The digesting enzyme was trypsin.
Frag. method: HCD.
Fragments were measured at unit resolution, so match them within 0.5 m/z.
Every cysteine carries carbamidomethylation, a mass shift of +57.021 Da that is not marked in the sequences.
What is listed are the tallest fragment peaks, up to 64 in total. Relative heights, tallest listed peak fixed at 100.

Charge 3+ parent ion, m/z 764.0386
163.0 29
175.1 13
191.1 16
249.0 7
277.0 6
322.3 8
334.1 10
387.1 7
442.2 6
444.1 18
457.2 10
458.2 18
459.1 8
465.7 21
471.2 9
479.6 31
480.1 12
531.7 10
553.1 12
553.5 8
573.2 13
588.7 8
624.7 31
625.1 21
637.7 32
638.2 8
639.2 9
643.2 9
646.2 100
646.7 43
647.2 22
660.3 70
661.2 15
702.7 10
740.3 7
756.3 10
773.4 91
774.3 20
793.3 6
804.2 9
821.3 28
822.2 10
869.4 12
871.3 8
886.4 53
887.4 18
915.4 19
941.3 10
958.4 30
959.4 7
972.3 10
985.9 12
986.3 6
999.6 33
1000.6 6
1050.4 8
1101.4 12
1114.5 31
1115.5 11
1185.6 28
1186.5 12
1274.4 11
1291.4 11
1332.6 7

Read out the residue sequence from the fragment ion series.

The 3+ precursor at m/z 764.0386 corresponds to a neutral mass of 2289.094 Da.

y series read C-terminus first; origin at water plus a proton (19.018):
y1 175.1: +156.1 = R
y2 322.3: +147.2 = F
y4 573.2: +250.9 = maybe H + N; order not shown
y5 660.3: +87.1 = S
y6 773.4: +113.1 = L/I
y7 886.4: +113.0 = L/I
y8 999.6: +113.2 = L/I
y9 1114.5: +114.9 = D
y10 1185.6: +71.1 = A
y11 1332.6: +147.0 = F
MH+ exceeds the last y ion by 957.5, corresponding to a gap of unknown composition

From a start of one proton (1.007), the b ions read from the N-terminal end:
b? 191.1: +190.1 = a gap of unknown composition
b? 821.3: +630.2 = a gap of unknown composition
b? 958.4: +137.1 = H
b? 1291.4: +333.0 = maybe F + W, or M(+15.99) + W; order not shown

What the steps support is <190.1><630.2>HFADLLLS<250.9>FR; they leave the rest open. Leu and Ile weigh the same, so both are written L.

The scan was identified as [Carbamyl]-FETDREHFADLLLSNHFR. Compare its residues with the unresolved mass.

Gap 190.1 -> [Carbamyl]-F (190.074)
Gap 630.2 -> ETDRE (630.261)
Gap 250.9 -> NH (251.102)
The peptide's calculated mass is 2289.093 Da.

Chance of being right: 85%
Assignments: 175.1 y1 | 322.3 y2 | 573.2 y4 | 660.3 y5 | 773.4 y6 | 886.4 y7 | 999.6 y8 | 1114.5 y9 | 1185.6 y10 | 1332.6 y11 | 985.9 y16++ | 1050.4 y17++ | 191.1 b1 | 821.3 b6 | 958.4 b7 | 479.6 b7++ | 553.1 b8++ | 588.7 b9++ | 1291.4 b10 | 646.2 b10++ | 702.7 b11++ | 442.2 y3-NH3 | 643.2 y5-NH3 | 756.3 y6-NH3 | 804.2 b6-NH3 | 941.3 b7-NH3 | 163.0 a1 | 793.3 a6 | 637.7 b10-H2O++ or b10-NH3++ | 661.2 y5 isotope | 774.3 y6 isotope | 822.2 b6 isotope | 887.4 y7 isotope | 959.4 b7 isotope | 1000.6 y8 isotope | 1115.5 y9 isotope | 1186.5 y10 isotope